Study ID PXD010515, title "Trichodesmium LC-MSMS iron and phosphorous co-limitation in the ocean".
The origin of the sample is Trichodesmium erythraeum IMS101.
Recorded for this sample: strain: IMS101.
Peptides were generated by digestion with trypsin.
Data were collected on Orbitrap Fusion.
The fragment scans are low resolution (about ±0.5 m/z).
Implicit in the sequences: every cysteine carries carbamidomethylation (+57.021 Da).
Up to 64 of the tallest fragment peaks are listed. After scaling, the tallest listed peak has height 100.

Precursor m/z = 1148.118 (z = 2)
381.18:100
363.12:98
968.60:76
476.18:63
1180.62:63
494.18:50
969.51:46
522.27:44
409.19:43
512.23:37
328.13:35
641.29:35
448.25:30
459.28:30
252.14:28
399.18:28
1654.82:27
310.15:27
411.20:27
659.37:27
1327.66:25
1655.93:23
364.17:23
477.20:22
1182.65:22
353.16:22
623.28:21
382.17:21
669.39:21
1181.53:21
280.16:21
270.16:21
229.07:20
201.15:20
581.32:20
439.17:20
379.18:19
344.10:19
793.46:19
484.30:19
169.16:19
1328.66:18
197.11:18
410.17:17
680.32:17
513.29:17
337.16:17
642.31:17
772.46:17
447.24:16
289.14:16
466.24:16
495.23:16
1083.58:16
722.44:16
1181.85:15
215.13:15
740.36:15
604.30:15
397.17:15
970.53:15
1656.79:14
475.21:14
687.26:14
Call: EPATLEPMVFPDPVISIAVAAK (98%)
Chemical formula: C106H171N23O31S | Explained intensity: 46% | Bond coverage: 10 of 21 | Protein: Elongation factor G 2 (fusA2, Q10W80) | Protein positions: 392-413 | Measured neutral mass: 2294.221 Da
Marked peaks:
381.18:100 b(4)-H2O
363.12:98 unassigned
968.60:76 y(10)
476.18:63 unassigned
1180.62:63 y(12)
494.18:50 b(5)-H2O
969.51:46 y(10) isotope
522.27:44 unassigned
409.19:43 unassigned
512.23:37 b(5)
328.13:35 unassigned
641.29:35 b(6)
448.25:30 unassigned
459.28:30 y(5)
252.14:28 unassigned
399.18:28 b(4)
1654.82:27 y(16)
310.15:27 unassigned
411.20:27 unassigned
659.37:27 y(7)
1327.66:25 y(13) or b(12)
1655.93:23 y(16) isotope
364.17:23 unassigned
477.20:22 unassigned
1182.65:22 unassigned
353.16:22 unassigned
623.28:21 b(6)-H2O
382.17:21 b(4)-H2O isotope
669.39:21 unassigned
1181.53:21 y(12) isotope
280.16:21 b(3)-H2O
270.16:21 a(3)
229.07:20 unassigned
201.15:20 y(2)-NH3
581.32:20 unassigned
439.17:20 unassigned
379.18:19 unassigned
344.10:19 unassigned
793.46:19 unassigned
484.30:19 a(5)
169.16:19 unassigned
1328.66:18 unassigned
197.11:18 unassigned
410.17:17 unassigned
680.32:17 unassigned
513.29:17 b(5) isotope
337.16:17 unassigned
642.31:17 unassigned
772.46:17 y(8)
447.24:16 unassigned
289.14:16 y(3)
466.24:16 unassigned
495.23:16 b(5)-H2O isotope
1083.58:16 y(11)
722.44:16 unassigned
1181.85:15 unassigned
215.13:15 unassigned
740.36:15 unassigned
604.30:15 unassigned
397.17:15 unassigned
970.53:15 unassigned
1656.79:14 unassigned
475.21:14 unassigned
687.26:14 unassigned